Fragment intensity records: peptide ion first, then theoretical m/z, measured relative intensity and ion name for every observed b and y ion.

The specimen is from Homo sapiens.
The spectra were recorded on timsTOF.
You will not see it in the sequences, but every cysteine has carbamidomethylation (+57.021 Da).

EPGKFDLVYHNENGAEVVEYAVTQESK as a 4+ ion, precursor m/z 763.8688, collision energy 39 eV
363.187 ... 596 "y3"
412.219 ... 917 "b4"
443.737 ... 101 "b8 2+"
463.235 ... 834 "y8 2+"
491.246 ... 641 "y4"
525.269 ... 999 "b9 2+"
559.287 ... 403 "b5"
577.290 ... 422 "y10 2+"
592.294 ... 852 "y5"
691.346 ... 660 "y12 2+"
691.362 ... 660 "y6"
715.341 ... 522 "b12 2+"
762.399 ... 467 "y7"
772.362 ... 806 "b13 2+"
787.398 ... 889 "b7"
925.463 ... 651 "y8"
1054.505 ... 586 "y9"

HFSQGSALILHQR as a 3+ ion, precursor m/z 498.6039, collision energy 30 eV
285.135 ... 148 "b2"
303.178 ... 308 "y2"
333.706 ... 444 "y5 2+"
440.236 ... 999 "y3"
497.793 ... 336 "y9 2+"
553.320 ... 811 "y4"
557.247 ... 384 "b5"
561.823 ... 376 "y10 2+"
644.279 ... 348 "b6"
666.405 ... 316 "y5"
715.316 ... 368 "b7"
779.489 ... 216 "y6"
828.400 ... 352 "b8"
850.526 ... 92 "y7"
941.484 ... 236 "b9"
994.579 ... 332 "y9"

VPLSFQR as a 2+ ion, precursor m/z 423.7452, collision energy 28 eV
397.245 ... 491 "b4"
450.246 ... 443 "y3"
537.278 ... 999 "y4"
650.362 ... 926 "y5"
747.415 ... 338 "y6"

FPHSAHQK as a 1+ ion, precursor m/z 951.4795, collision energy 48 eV
540.257 ... 454 "b5"
570.299 ... 212 "y5"
677.315 ... 636 "b6"
707.358 ... 807 "y6"
804.411 ... 504 "y7"
805.374 ... 999 "b7"